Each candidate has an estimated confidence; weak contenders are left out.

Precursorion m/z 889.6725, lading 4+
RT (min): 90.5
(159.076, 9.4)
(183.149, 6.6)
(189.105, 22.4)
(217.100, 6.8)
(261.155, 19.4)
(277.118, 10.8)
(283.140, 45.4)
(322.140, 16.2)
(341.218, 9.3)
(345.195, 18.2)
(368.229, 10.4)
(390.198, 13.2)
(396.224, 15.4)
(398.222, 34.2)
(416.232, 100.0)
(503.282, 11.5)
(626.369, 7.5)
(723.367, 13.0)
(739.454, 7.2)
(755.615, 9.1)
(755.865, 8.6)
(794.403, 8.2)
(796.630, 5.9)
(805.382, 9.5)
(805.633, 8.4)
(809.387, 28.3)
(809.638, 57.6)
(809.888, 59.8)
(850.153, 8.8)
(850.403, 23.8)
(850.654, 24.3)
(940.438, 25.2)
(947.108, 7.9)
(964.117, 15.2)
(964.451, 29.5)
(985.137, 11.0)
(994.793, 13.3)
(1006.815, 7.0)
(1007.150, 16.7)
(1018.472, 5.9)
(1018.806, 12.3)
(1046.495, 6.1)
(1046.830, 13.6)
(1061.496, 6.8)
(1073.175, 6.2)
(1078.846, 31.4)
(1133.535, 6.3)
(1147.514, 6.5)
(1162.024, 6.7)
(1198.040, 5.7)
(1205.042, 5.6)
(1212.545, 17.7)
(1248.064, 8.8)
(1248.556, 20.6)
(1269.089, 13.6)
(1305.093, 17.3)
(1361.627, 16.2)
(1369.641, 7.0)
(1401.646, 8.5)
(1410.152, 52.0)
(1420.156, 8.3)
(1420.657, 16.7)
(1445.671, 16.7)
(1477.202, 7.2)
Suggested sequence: CLKAPILSDSSCKSAYP[Oxidation]GQITSNMFCAGYLEGGK
Match confidence: leaning, 75%
Other contenders: CLKAPILSDSSCKSAYPGQITSNM[Oxidation]FCAGYLEGGK - doubtful, 15%
These differ only in where the modification sits.
From protein: Serine protease 1 (PRSS1, P00760)
Species: Bos taurus
What each peak is for the first candidate:
(159.076, 9.4) none
(183.149, 6.6) none
(189.105, 22.4) a2
(217.100, 6.8) b2
(261.155, 19.4) y3
(277.118, 10.8) none
(283.140, 45.4) none
(322.140, 16.2) internal SAY
(341.218, 9.3) none
(345.195, 18.2) b3
(368.229, 10.4) none
(390.198, 13.2) y4
(396.224, 15.4) none
(398.222, 34.2) b4-H2O
(416.232, 100.0) b4
(503.282, 11.5) y5
(626.369, 7.5) b6
(723.367, 13.0) y7
(739.454, 7.2) b7
(755.615, 9.1) none
(755.865, 8.6) none
(794.403, 8.2) y8
(796.630, 5.9) none
(805.382, 9.5) none
(805.633, 8.4) none
(809.387, 28.3) none
(809.638, 57.6) none
(809.888, 59.8) none
(850.153, 8.8) none
(850.403, 23.8) none
(850.654, 24.3) none
(940.438, 25.2) none
(947.108, 7.9) none
(964.117, 15.2) b28+++
(964.451, 29.5) b28+++ M+1
(985.137, 11.0) none
(994.793, 13.3) none
(1006.815, 7.0) none
(1007.150, 16.7) none
(1018.472, 5.9) b29+++
(1018.806, 12.3) b29+++ M+1
(1046.495, 6.1) none
(1046.830, 13.6) none
(1061.496, 6.8) none
(1073.175, 6.2) none
(1078.846, 31.4) none
(1133.535, 6.3) none
(1147.514, 6.5) none
(1162.024, 6.7) none
(1198.040, 5.7) none
(1205.042, 5.6) none
(1212.545, 17.7) y23-NH3++
(1248.064, 8.8) none
(1248.556, 20.6) none
(1269.089, 13.6) none
(1305.093, 17.3) none
(1361.627, 16.2) none
(1369.641, 7.0) none
(1401.646, 8.5) none
(1410.152, 52.0) none
(1420.156, 8.3) none
(1420.657, 16.7) none
(1445.671, 16.7) b28++
(1477.202, 7.2) none

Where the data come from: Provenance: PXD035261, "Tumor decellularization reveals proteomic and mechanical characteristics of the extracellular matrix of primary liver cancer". This sample is of Homo sapiens origin. Protease used: trypsin. Spectra were recorded on Orbitrap Fusion Lumos using HCD fragmentation.